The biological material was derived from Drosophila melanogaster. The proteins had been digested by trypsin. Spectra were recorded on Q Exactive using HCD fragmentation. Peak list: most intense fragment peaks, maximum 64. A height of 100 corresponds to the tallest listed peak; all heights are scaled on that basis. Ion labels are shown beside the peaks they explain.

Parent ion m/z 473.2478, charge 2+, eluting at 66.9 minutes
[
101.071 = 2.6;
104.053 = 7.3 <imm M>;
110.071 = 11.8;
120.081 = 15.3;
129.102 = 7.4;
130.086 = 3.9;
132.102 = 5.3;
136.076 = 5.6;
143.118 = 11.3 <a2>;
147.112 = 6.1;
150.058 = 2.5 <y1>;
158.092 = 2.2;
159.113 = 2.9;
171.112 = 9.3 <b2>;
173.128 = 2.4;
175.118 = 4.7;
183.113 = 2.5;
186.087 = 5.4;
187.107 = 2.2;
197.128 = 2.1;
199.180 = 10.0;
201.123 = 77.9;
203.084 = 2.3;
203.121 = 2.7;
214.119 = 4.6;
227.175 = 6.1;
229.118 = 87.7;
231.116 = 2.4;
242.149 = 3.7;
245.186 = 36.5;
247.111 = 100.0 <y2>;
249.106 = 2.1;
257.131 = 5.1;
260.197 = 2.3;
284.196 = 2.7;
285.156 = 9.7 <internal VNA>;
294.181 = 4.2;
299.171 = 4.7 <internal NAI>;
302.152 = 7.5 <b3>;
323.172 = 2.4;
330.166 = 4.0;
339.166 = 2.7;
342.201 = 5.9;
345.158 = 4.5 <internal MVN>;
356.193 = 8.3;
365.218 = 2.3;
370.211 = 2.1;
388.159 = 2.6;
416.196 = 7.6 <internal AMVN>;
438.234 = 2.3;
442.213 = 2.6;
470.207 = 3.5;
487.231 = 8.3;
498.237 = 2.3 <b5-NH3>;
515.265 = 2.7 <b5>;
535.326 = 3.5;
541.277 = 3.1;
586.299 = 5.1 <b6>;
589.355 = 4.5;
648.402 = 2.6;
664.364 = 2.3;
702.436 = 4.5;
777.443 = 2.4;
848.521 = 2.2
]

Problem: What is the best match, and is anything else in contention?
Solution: VAMVNAIPM
Posterior probability: 99%
Close rivals: none close

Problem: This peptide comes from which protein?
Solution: FACT complex subunit spt16 (dre4, Q8IRG6), residues 874 to 882.

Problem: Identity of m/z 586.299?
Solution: The signal at m/z 586.299 corresponds to b6, namely the first 6 residues (VAMVNA), charge 1+.